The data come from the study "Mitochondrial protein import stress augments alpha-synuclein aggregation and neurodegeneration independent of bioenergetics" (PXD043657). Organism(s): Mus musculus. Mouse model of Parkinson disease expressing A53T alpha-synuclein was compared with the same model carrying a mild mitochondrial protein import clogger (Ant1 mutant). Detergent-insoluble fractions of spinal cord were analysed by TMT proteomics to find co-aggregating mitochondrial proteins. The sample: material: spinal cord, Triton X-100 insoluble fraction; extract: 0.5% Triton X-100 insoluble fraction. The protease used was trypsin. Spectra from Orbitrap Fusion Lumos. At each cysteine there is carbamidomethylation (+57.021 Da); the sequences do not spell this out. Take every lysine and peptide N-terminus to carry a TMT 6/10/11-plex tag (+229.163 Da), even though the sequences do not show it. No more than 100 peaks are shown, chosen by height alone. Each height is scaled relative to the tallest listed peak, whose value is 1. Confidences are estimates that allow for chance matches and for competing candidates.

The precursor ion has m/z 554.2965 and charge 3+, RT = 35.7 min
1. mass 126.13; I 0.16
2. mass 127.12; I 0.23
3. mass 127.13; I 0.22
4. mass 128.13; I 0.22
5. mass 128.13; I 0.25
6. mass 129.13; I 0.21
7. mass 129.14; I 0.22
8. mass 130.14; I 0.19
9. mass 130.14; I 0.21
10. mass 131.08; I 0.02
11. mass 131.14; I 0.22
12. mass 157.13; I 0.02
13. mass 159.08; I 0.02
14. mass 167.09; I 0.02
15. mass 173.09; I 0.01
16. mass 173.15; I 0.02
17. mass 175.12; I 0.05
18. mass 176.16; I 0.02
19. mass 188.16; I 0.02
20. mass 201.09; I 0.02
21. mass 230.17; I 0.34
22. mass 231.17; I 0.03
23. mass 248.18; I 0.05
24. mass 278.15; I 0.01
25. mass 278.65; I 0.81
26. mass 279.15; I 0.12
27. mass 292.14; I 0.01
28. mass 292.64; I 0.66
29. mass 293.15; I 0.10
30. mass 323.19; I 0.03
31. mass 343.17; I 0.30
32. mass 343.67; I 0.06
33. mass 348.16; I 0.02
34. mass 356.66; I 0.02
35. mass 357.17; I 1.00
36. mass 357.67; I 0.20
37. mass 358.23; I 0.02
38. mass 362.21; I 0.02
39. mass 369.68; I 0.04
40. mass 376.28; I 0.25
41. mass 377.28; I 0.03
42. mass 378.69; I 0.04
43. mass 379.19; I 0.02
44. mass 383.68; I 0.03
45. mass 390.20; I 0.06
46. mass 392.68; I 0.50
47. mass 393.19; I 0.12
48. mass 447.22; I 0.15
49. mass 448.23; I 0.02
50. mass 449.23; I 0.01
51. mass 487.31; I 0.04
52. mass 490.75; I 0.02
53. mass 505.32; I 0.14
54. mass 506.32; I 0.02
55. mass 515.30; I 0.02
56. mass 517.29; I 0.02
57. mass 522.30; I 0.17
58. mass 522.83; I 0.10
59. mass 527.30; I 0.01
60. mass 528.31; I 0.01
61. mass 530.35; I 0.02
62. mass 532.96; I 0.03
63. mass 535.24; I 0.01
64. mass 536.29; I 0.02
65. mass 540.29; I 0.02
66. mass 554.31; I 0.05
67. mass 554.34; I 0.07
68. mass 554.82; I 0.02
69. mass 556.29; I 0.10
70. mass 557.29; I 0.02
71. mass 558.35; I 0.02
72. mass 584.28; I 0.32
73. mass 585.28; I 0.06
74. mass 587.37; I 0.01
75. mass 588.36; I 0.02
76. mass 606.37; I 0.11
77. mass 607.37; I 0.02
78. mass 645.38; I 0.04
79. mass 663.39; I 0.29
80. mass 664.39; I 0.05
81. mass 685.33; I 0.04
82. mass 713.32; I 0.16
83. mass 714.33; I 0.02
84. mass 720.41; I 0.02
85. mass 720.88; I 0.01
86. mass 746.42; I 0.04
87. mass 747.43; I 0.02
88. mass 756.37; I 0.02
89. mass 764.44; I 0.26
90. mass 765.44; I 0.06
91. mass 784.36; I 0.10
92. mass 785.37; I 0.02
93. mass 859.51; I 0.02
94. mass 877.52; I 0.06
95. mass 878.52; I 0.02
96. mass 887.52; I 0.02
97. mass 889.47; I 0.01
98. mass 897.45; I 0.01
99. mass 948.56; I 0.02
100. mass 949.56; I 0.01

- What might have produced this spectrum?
  * CGHEALTGTEK (firm)

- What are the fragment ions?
  376.28 -> y1, 505.32 -> y2, 606.37 -> y3, 663.39 -> y4, 764.44 -> y5, 877.52 -> y6, 948.56 -> y7, 390.20 -> b1, 447.22 -> b2, 584.28 -> b3, 292.64 -> b3^2, 713.32 -> b4, 357.17 -> b4^2, 784.36 -> b5, 392.68 -> b5^2, 897.45 -> b6, 487.31 -> y2-H2O, 588.36 -> y3-H2O, 645.38 -> y4-H2O, 323.19 -> y4-H2O^2, 746.42 -> y5-H2O, 859.51 -> y6-H2O, 348.16 -> b4-H2O^2, 383.68 -> b5-H2O^2, 490.75 -> b7-H2O^2, 362.21 -> a1, 556.29 -> a3, 685.33 -> a4, 756.37 -> a5, 131.08 -> internal-TG-CO, 159.08 -> internal-TG, 173.09 -> internal-EA-CO, 201.09 -> internal-EA, 230.17 -> intact tag, 126.13 -> tag reporter, 127.12 -> tag reporter, 127.13 -> tag reporter, 128.13 -> tag reporter, 128.13 -> tag reporter, 129.13 -> tag reporter, 129.14 -> tag reporter, 130.14 -> tag reporter, 130.14 -> tag reporter, 131.14 -> tag reporter, 231.17 -> intact tag M+1, 293.15 -> b3^2 M+1, 357.67 -> b4^2 M+1, 377.28 -> y1 M+1, 393.19 -> b5^2 M+1, 448.23 -> b2 M+1, 506.32 -> y2 M+1, 557.29 -> a3 M+1, 585.28 -> b3 M+1, 607.37 -> y3 M+1, 664.39 -> y4 M+1, 714.33 -> b4 M+1, 747.43 -> y5-H2O M+1, 765.44 -> y5 M+1, 785.37 -> b5 M+1, 878.52 -> y6 M+1, 949.56 -> y7 M+1

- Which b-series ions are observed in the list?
  b1, b2, b3, b4, b5 and b6.

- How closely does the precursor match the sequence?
  By calculation the m/z is 554.2958, which means an error of +1.2 ppm.